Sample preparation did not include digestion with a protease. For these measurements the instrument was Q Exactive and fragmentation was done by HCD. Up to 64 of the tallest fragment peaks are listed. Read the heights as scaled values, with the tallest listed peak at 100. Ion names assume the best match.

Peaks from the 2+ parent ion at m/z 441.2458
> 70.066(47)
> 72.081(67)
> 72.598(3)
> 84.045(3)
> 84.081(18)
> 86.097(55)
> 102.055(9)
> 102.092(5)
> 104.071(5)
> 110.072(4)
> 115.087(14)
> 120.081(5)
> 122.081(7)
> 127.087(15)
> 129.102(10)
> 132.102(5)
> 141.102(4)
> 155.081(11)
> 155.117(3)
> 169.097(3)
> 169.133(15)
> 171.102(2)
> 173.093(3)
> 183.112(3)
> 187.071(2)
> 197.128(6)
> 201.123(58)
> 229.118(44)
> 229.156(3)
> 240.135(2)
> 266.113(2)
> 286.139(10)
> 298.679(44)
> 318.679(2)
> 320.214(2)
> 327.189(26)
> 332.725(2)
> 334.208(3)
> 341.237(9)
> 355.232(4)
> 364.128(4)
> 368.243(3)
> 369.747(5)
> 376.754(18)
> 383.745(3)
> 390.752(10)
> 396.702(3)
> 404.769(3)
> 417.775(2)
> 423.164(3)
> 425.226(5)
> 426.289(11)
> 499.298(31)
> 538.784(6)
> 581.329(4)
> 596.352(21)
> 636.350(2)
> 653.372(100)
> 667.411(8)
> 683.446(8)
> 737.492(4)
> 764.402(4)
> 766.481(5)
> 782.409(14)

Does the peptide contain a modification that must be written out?
No modifications to list.

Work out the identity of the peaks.
132.102: y1+ | 229.156: y2+ | 499.298: y5+ | 596.352: y6+ | 298.679: y6++ | 653.372: y7+ | 327.189: y7++ | 782.409: y8+ | 229.118: b2+ | 286.139: b3+ | 636.350: y7-NH3+ | 318.679: y7-NH3++ | 764.402: y8-H2O+ | 201.123: a2+ | 127.087: internal GP-CO | 155.081: internal GP | 187.071: internal EG | 70.066: immonium P | 72.081: immonium V | 84.045: immonium E-H2O | 86.097: immonium L/I | 102.055: immonium E

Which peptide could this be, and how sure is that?
VEGPGGRPL - 99%

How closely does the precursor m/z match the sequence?
Computed m/z 441.2456, giving +0.4 ppm error.

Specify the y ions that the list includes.
y1, y2, y5, y6, y7 and y8.

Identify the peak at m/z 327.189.
The annotation at m/z 327.189 is y7++, which stands for the last 7 residues (GPGGRPL), charge 2+.